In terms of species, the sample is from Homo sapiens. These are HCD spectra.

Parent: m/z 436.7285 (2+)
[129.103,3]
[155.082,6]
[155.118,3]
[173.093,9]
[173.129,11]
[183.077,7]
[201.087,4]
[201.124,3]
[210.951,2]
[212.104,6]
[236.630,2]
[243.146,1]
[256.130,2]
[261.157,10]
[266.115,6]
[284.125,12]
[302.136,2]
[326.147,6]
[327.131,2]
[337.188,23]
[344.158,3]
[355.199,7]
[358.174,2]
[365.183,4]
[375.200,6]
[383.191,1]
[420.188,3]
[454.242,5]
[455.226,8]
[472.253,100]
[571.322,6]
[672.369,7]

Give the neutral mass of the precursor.
In daltons, 871.442, from (m/z − 1.00728) × 2.

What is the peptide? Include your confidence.
EATVPNNK
Confidence in the match: high

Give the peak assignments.
y1-H2O 129.103 | a2 173.093 | TV-CO internal 173.129 | b2-H2O 183.077 | b2 201.087 | TV internal 201.124 | PN internal 212.104 | y4++ 236.630 | y2-H2O 243.146 | y2 261.157 | b3-H2O 284.125 | b3 302.136 | PNN internal 326.147 | y3-NH3 358.174 | y3 375.200 | b4-H2O 383.191 | y4-H2O 454.242 | y4-NH3 455.226 | y4 472.253 | y5 571.322 | y6 672.369

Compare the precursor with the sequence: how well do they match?
The theoretical m/z is 436.7272, which gives an error of +2.9 ppm.